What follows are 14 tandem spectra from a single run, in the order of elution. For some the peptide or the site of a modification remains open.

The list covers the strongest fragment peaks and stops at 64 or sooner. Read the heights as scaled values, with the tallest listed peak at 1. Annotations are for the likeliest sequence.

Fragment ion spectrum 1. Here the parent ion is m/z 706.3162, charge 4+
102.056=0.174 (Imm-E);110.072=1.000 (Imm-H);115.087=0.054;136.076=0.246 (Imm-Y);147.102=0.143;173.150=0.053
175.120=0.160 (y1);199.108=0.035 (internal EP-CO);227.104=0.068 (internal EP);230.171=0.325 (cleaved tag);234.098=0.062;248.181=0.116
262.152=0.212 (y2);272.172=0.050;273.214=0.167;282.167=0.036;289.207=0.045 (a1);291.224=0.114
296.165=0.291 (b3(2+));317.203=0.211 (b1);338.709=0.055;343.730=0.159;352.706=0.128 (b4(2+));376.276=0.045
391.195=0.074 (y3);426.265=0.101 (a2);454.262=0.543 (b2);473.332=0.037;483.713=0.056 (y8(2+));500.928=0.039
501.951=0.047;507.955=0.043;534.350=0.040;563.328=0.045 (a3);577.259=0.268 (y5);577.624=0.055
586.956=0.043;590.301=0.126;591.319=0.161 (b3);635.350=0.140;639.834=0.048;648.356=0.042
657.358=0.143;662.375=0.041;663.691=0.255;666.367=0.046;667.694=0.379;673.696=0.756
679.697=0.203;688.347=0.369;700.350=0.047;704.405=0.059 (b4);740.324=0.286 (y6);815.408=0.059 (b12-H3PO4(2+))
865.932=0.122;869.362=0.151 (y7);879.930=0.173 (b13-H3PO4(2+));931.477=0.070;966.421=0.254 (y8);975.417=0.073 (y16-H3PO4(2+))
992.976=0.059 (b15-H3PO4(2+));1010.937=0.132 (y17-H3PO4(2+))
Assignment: (+229.16)-SHHLAHYRAS(+79.97)EEEPEYGEESR (99%)
Protein: Secretogranin-1 (Chgb, P16014)

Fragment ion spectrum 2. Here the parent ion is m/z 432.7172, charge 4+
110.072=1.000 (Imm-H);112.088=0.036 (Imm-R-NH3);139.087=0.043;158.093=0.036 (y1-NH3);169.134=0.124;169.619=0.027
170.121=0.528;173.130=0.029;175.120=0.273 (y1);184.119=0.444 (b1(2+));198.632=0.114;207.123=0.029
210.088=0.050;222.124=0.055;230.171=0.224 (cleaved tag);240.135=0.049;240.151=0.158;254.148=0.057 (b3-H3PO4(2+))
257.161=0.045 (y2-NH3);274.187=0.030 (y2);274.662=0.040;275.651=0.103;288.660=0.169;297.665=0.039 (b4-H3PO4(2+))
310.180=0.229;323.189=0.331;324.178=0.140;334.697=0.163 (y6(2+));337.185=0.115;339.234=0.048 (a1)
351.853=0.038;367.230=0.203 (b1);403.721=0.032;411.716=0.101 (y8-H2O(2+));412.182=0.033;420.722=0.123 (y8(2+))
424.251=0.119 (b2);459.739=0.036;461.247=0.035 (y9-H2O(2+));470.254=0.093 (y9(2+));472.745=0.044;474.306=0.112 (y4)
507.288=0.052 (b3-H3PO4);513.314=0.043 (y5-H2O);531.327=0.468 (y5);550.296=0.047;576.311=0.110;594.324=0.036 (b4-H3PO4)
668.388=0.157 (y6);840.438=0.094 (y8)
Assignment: (+229.16)-HGT(+79.97)SPVGDHGSLVR (65%); or (+229.16)-HGTS(+79.97)PVGDHGSLVR (35%)

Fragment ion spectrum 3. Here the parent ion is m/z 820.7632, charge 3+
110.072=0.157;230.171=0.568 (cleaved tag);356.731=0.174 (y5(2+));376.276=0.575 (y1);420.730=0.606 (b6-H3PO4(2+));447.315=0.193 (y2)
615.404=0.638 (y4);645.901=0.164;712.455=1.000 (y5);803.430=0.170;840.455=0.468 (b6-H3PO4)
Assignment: (+229.16)-NSRPSS(+79.97)PVNTPSSQPPAAK(+229.16) (70%); or (+229.16)-NS(+79.97)RPSSPVNTPSSQPPAAK(+229.16) (10%); or (+229.16)-NSRPS(+79.97)SPVNTPSSQPPAAK(+229.16) (5%); or something else (15%)
Protein: Protein enabled homolog (Enah, Q03173)

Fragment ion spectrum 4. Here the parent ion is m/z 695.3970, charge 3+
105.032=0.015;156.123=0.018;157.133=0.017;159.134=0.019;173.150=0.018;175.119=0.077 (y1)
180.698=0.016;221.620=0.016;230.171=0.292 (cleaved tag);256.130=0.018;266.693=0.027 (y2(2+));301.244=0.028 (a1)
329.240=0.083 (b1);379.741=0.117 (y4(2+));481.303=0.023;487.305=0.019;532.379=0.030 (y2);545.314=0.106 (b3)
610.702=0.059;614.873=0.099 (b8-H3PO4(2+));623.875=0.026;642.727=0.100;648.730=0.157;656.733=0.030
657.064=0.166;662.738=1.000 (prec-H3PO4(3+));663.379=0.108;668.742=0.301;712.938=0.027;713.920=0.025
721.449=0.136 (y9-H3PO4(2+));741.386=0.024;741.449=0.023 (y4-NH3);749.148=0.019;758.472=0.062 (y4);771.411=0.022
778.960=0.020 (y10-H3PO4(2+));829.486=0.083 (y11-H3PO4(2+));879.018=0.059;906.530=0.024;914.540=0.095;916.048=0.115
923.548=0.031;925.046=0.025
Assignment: (+229.16)-VTDGISK(+229.16)S(+79.97)PEK(+229.16)R (85%); or (+229.16)-VTDGIS(+79.97)K(+229.16)SPEK(+229.16)R (10%)
Protein: Microtubule-associated protein 2 (Map2, P20357)

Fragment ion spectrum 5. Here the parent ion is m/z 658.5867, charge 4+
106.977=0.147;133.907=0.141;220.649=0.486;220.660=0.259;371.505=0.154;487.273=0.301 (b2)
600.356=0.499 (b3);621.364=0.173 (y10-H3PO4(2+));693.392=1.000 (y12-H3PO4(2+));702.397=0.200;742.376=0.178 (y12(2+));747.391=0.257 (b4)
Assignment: (+229.16)-EQLM(+15.99)NSSLGSGTAS(+79.97)LRSNPK(+229.16) (25%); or (+229.16)-EQLM(+15.99)NSSLGSGT(+79.97)ASLRSNPK(+229.16) (25%); or (+229.16)-EQLM(+15.99)NSSLGSGTASLRS(+79.97)NPK(+229.16) (20%); or (+229.16)-EQLM(+15.99)NSSLGS(+79.97)GTASLRSNPK(+229.16) (10%); or something else (20%)
Protein: Disks large homolog 4 (Dlg4, Q62108)

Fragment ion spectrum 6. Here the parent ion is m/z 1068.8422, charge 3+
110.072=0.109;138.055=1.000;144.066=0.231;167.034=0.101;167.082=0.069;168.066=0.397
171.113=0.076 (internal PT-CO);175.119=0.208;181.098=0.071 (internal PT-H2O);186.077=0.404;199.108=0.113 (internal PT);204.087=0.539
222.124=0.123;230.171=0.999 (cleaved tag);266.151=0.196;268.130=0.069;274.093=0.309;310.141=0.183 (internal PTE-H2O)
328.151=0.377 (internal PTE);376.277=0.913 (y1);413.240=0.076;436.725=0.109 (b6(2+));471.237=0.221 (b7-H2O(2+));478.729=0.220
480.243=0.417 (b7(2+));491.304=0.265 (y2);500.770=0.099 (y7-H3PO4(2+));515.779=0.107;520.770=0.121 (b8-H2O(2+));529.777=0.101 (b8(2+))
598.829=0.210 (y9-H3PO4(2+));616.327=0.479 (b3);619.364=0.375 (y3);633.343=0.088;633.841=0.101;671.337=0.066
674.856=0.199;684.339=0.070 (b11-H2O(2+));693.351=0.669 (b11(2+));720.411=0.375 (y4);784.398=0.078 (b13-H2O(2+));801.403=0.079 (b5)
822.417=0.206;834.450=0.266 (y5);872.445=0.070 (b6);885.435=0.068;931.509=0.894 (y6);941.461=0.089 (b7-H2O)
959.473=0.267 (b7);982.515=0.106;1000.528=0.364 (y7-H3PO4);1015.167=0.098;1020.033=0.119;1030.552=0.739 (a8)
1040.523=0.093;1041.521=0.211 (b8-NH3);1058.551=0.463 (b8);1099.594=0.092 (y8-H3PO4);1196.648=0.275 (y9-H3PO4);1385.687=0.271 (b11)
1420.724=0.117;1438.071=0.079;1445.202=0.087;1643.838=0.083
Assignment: (+229.16)-RDDGQASVPTEISGTS(+79.97)PVS(+79.97)PNTQDK(+229.16) (55%); or (+229.16)-RDDGQASVPTEIS(+79.97)GTSPVS(+79.97)PNTQDK(+229.16) (35%); or (+229.16)-RDDGQASVPTEISGT(+79.97)SPVS(+79.97)PNTQDK(+229.16) (5%)
Protein: Bridge-like lipid transfer protein family member 1 (Bltp1, A2AAE1)

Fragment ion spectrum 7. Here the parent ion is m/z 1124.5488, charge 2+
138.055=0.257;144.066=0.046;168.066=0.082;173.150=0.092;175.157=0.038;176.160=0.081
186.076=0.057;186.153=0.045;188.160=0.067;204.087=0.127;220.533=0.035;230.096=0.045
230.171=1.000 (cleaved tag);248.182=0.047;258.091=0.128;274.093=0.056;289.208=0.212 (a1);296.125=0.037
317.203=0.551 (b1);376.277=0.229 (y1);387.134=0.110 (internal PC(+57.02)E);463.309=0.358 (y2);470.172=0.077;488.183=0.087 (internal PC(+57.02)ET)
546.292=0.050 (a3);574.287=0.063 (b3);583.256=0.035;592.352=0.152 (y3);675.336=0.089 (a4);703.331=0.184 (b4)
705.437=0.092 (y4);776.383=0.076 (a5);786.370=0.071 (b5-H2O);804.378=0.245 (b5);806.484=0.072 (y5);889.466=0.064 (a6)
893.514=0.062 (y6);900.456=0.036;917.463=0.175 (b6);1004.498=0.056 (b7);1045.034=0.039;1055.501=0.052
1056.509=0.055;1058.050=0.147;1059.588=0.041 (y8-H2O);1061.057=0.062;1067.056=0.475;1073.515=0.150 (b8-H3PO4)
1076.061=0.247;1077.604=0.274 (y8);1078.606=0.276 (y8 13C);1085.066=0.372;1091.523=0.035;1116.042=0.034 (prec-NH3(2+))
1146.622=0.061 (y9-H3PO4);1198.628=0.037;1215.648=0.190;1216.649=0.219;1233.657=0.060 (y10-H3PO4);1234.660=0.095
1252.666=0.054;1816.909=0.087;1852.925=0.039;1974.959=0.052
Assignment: (+229.16)-SPC(+57.02)ETISS(+79.97)PSSTLESK(+229.16) (95%)
Protein: Protein TANC1 (Tanc1, Q0VGY8)

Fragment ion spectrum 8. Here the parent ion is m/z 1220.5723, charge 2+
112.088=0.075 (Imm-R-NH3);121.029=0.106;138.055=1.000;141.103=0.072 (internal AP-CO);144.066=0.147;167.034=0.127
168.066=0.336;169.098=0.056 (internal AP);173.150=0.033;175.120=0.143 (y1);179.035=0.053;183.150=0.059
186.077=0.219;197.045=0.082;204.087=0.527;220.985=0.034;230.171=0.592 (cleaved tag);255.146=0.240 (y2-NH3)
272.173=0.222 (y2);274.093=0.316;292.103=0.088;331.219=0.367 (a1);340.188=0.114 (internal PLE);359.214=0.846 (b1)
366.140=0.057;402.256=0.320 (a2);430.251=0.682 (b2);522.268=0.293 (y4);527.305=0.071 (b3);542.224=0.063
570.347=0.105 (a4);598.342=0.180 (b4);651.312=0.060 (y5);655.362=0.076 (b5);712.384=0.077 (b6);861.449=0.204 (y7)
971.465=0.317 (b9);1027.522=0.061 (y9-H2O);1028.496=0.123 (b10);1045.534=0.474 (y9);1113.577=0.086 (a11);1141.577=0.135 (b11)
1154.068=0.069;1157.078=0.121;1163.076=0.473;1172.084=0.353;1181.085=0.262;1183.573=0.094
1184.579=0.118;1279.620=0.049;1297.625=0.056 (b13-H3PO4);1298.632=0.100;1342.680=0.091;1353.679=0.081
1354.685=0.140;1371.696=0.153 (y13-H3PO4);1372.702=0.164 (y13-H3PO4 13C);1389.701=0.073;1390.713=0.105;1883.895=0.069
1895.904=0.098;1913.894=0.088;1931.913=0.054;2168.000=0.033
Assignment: (+229.16)-EAPAGGSGDGLSS(+79.97)PSPLEYSPR (90%); or (+229.16)-EAPAGGSGDGLS(+79.97)SPSPLEYSPR (5%)
Protein: Rootletin (Crocc, Q8CJ40)

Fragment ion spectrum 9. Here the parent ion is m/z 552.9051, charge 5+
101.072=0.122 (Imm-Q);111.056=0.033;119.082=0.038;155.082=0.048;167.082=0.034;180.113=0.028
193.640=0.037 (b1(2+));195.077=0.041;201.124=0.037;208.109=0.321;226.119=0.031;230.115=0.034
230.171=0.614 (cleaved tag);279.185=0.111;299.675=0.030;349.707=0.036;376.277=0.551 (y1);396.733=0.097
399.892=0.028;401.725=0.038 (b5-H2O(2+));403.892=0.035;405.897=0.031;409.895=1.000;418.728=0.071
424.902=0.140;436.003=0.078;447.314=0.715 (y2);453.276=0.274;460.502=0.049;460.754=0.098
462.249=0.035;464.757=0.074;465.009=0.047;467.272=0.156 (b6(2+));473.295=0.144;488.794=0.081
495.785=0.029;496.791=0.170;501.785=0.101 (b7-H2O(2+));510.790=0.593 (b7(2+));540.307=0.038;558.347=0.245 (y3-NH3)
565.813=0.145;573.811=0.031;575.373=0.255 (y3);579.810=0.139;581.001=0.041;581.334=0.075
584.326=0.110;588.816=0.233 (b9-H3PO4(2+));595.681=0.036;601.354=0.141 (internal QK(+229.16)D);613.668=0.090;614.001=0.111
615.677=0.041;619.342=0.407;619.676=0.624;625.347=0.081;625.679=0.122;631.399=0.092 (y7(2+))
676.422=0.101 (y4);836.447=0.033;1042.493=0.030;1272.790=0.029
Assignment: (+229.16)-RYPSSISSS(+79.97)PQK(+229.16)DLTQAK(+229.16) (60%); or (+229.16)-RYPSSIS(+79.97)SSPQK(+229.16)DLTQAK(+229.16) (10%); or (+229.16)-RYPSSISS(+79.97)SPQK(+229.16)DLTQAK(+229.16) (10%); or (+229.16)-RYPSS(+79.97)ISSSPQK(+229.16)DLTQAK(+229.16) (10%)

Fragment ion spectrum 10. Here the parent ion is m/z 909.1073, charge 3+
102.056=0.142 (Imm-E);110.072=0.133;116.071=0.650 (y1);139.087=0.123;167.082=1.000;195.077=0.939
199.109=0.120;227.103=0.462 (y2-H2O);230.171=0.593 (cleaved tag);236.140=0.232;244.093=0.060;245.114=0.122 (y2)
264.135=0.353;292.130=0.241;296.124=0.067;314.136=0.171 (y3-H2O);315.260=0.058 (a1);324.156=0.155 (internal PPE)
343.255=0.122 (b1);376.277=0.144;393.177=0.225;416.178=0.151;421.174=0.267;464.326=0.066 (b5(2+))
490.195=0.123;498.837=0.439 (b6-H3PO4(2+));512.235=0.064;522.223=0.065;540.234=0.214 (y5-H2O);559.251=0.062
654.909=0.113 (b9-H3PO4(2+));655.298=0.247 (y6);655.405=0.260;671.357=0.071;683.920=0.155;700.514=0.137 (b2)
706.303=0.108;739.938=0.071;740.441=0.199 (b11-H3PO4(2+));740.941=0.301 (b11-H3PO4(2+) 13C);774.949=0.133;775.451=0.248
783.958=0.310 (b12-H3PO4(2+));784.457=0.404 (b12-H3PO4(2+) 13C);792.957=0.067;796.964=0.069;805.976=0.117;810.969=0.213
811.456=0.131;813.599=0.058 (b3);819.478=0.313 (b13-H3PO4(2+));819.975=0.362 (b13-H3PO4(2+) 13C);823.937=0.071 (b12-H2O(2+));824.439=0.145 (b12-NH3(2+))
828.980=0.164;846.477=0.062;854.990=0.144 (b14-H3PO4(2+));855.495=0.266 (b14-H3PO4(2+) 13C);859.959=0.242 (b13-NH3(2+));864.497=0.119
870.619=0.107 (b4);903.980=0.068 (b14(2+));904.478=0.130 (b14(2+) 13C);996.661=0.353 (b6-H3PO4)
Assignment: (+229.16)-LK(+229.16)LGGS(+79.97)PTNGNSAAPS(+79.97)PPESEP (95%)
Protein: Diphosphoinositol polyphosphate phosphohydrolase 3-alpha (Nudt10, P0C027)

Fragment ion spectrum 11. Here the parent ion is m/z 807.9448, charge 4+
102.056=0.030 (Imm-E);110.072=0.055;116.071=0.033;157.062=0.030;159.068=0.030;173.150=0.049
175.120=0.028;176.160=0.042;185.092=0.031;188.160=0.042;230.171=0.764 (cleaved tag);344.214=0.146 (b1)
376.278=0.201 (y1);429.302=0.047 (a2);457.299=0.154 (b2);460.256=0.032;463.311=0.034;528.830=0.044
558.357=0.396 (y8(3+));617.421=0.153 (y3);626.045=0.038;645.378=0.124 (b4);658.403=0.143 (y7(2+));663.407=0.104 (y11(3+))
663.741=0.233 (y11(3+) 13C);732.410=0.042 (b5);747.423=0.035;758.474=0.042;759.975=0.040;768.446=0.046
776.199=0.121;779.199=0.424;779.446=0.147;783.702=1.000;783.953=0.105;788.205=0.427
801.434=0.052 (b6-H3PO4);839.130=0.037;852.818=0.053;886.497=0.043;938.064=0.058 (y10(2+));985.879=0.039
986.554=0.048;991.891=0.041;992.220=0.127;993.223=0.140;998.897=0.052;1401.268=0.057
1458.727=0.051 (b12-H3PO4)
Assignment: (+229.16)-NLTSSS(+79.97)LNDISDK(+229.16)PEK(+229.16)DQLK(+229.16) (90%)
Protein: Electrogenic sodium bicarbonate cotransporter 1 (Slc4a4, O88343)

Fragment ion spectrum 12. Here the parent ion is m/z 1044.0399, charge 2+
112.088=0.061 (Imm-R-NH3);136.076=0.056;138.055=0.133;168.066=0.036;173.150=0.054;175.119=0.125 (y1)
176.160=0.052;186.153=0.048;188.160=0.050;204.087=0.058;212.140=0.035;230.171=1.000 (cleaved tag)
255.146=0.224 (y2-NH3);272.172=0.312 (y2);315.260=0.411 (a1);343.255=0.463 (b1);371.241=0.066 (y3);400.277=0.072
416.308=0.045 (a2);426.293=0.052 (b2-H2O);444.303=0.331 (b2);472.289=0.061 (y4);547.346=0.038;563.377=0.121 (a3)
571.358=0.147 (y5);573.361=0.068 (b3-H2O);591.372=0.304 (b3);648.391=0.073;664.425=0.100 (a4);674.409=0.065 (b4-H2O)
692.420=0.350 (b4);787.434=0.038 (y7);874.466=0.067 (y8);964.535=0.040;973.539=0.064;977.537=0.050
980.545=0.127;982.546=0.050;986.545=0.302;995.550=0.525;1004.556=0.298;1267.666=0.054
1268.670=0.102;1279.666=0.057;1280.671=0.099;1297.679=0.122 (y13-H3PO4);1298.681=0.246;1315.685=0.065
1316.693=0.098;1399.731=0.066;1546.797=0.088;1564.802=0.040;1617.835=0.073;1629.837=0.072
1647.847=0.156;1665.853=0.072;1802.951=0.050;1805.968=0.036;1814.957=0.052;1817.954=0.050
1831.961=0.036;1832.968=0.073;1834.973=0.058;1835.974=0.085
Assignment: (+229.16)-ITFTPSS(+79.97)GISSEVTVPR (45%); or (+229.16)-ITFTPS(+79.97)SGISSEVTVPR (45%); or (+229.16)-ITFT(+79.97)PSSGISSEVTVPR (5%)
Protein: Tenascin-R (Tnr, Q8BYI9)

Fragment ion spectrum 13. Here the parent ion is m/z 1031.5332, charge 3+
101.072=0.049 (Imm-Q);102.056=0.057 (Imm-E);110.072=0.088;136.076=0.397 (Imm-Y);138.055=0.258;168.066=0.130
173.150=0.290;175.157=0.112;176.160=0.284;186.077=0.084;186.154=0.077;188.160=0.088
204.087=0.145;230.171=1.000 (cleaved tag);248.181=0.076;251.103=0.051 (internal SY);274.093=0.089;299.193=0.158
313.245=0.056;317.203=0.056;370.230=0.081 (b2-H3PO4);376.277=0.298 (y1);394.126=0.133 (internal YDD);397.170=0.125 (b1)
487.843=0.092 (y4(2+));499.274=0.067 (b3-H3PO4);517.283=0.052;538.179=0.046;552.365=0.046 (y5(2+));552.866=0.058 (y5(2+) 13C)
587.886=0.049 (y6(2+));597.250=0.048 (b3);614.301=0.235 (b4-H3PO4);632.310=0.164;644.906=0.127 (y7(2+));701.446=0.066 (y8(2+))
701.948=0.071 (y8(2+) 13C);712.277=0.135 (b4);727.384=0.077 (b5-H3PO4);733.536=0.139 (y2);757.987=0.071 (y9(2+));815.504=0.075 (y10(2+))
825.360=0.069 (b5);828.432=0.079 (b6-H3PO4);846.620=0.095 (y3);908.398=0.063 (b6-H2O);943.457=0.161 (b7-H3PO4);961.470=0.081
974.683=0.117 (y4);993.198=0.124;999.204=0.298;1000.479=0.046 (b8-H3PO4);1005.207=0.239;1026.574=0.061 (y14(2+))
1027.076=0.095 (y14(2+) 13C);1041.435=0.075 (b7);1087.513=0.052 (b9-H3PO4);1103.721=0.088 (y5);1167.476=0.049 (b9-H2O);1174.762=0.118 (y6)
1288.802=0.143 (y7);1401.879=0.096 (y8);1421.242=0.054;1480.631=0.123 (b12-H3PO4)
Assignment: (+229.16)-S(+79.97)AEDLTDGSYDDILNAEQLK(+229.16)K(+229.16) (99%)
Protein: Armadillo repeat-containing protein 10 (Armc10, Q9D0L7)

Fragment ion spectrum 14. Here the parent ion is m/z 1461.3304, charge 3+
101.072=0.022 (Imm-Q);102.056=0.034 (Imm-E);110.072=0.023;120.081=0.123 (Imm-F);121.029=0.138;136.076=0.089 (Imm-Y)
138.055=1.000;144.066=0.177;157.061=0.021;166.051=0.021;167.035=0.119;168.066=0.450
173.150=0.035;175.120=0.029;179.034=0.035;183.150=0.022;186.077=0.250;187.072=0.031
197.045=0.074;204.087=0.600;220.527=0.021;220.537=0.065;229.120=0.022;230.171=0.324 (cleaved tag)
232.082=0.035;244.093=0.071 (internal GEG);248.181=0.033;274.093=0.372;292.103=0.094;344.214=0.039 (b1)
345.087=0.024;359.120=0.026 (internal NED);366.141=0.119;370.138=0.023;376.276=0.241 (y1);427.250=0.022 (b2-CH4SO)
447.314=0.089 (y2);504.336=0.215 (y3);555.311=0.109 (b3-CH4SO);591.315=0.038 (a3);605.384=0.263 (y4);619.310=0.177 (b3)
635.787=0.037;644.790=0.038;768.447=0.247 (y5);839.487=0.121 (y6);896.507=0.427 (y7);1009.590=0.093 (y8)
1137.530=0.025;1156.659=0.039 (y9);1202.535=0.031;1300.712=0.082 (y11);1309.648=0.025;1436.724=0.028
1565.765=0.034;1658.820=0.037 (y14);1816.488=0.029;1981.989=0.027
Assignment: (+229.16)-NM(+15.99)QPTES(+79.97)ADSLVEYGEGDQSIFNEDGSFIGAYTGAK(+229.16) (30%); or (+229.16)-NM(+15.99)QPTESADS(+79.97)LVEYGEGDQSIFNEDGSFIGAYTGAK(+229.16) (30%); or (+229.16)-NM(+15.99)QPT(+79.97)ESADSLVEYGEGDQSIFNEDGSFIGAYTGAK(+229.16) (15%); or (+229.16)-NM(+15.99)QPTESADSLVEYGEGDQS(+79.97)IFNEDGSFIGAYTGAK(+229.16) (5%)
Protein: Neural cell adhesion molecule L1-like protein (Chl1, P70232)

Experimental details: Taxon: Mus musculus. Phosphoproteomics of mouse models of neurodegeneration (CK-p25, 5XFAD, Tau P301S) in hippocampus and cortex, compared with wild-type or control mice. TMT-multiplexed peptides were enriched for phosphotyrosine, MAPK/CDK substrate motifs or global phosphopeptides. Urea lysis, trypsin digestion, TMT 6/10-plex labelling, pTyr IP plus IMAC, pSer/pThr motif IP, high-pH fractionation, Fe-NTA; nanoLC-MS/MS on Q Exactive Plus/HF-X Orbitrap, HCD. Experimental condition: method: TMT labelled, phosphopeptide enrichment, LC-MS/MS. Proteolysis was carried out with trypsin. Fragmentation: HCD.